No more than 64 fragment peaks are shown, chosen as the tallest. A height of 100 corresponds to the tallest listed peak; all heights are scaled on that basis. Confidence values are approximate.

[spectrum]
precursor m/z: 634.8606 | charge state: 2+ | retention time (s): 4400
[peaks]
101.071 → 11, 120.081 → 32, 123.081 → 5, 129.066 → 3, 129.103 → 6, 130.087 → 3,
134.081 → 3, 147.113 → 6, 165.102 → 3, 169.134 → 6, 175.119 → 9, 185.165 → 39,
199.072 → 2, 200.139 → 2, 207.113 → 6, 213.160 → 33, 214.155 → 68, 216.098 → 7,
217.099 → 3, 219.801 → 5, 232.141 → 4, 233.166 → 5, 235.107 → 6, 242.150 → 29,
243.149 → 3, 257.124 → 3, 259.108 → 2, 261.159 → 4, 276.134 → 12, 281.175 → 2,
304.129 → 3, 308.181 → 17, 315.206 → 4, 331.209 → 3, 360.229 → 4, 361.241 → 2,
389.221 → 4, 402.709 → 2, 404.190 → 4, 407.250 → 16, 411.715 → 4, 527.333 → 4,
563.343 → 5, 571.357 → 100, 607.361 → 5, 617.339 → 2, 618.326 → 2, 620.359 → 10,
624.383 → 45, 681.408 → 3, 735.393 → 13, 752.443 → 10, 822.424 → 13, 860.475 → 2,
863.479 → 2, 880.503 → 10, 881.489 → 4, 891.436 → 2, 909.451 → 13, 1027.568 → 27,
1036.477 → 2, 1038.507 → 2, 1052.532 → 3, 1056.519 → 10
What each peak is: a1 at 101.071, imm. F at 120.081, b1 at 129.066, y1 at 175.119, a2 at 214.155, int(IF-CO) at 233.166, b2 at 242.150, int(QQ) at 257.124, int(IF) at 261.159, int(FQ) at 276.134, y3 at 331.209, b3 at 389.221, int(FQQ) at 404.190, y5 at 527.333, y6-NH3 at 607.361, y6 at 624.383, y7 at 752.443, b7-NH3 at 822.424, y8-NH3 at 863.479, y8 at 880.503, y9 at 1027.568
Likeliest peptide: (+57.02)-AIFQQPPVGVR, strong
Modified residues: carbamidomethylation on the N-terminus
Calculated mass: 1267.7037 Da
Error: +2.3 ppm
Cleavages seen: 8 of 10
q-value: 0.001
Source protein: ATP-dependent RNA helicase DHX30 (DHX30, Q7L2E3)
Taxon: Homo sapiens

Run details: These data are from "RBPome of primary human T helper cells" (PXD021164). Sample: Homo sapiens. The study maps RNA-binding proteins (the RBPome) of primary T helper cells by UV crosslinking followed by oligo-dT RNA interactome capture and orthogonal organic phase separation. This human RNA interactome capture subset compares UV-crosslinked with non-crosslinked CD4+ T cell blasts cultured under TH0 conditions from separate donors, plus one induced regulatory T cell sample. Recorded for this sample: material: CD4+ T helper cells (TH0 culture); treatment: UV crosslinking; extract: oligo-dT RNA interactome capture eluate, RNase treated. The protein sample was treated with trypsin for digestion. Run on Q Exactive HF, fragmented with HCD.